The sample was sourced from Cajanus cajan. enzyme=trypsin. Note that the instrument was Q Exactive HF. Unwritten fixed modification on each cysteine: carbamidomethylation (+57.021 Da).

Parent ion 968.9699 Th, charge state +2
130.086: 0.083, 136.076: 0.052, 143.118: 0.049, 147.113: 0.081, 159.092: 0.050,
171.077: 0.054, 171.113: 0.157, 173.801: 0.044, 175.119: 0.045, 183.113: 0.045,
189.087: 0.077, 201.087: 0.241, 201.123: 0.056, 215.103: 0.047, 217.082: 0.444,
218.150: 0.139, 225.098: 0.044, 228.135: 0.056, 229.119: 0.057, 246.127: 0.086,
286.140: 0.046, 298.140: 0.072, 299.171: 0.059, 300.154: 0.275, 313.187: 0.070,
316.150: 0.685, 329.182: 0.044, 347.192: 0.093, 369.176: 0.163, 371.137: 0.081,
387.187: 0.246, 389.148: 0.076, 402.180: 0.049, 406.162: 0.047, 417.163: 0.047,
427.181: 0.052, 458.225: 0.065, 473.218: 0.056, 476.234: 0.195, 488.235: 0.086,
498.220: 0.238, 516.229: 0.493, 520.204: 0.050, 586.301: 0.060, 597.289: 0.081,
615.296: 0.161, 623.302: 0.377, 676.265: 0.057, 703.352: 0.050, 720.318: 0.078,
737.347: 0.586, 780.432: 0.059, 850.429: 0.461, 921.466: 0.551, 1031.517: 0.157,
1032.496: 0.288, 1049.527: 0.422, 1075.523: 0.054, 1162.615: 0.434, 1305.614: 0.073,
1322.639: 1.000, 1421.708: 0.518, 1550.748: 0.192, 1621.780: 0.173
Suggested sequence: TDVAEVCIQALNFEEAK (prob. 0.99)
Calculated mass: 1935.9248 Da | Precursor error: +0.2 ppm | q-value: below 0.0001 | Protein match: NAD(P)-binding domain-containing protein (KK1_033582, A0A151RQS3) | Protein positions: 278-294 | Organism: Cajanus cajan | Observed mass: 1935.925 Da | Stretches of unproven order: T1-D2
Peak labels: y1 (147.113), y2 (218.150), y3 (347.192), y4 (476.234), y5 (623.302), y6 (737.347), y7 (850.429), y8 (921.466), y9 (1049.527), y10 (1162.615), y11 (1322.639), y12 (1421.708), y13 (1550.748), y14 (1621.780), b2 (217.082), b3 (316.150), b4 (387.187), b5 (516.229), b6 (615.296), y1-NH3 (130.086), y2-NH3 (201.123), y3-H2O (329.182), y4-H2O (458.225), y6-NH3 (720.318), y9-H2O (1031.517), y9-NH3 (1032.496), y11-NH3 (1305.614), b3-H2O (298.140), b4-H2O (369.176), b5-H2O (498.220), b6-H2O (597.289), a2 (189.087), a5 (488.235), internal VA-CO (143.118), internal VA (171.113), internal AE (201.087), internal DV (215.103), internal LN (228.135), internal EV (229.119), internal DVA (286.140), internal ALN (299.171), internal VAE (300.154), internal IQA (313.187), internal EVC-H2O (371.137), internal EVC (389.148), internal CIQ (402.180), internal FEE (406.162), internal CIQA (473.218), internal NFEE (520.204)